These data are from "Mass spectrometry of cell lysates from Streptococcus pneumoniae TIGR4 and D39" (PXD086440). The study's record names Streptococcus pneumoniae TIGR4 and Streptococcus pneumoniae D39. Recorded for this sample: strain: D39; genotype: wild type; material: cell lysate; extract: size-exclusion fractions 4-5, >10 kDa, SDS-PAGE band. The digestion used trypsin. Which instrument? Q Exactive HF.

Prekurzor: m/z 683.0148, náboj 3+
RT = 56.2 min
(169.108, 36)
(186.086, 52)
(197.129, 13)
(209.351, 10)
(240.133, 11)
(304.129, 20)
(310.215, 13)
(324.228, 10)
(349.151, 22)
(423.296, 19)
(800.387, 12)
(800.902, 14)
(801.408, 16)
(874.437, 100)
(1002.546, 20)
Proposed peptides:
1. ANYVPVGTDQKPMIEQTR 60%
Marked peaks: b2 (186.086), internal-VP (197.129), b3 (349.151), y7 (874.437), y8 (1002.546)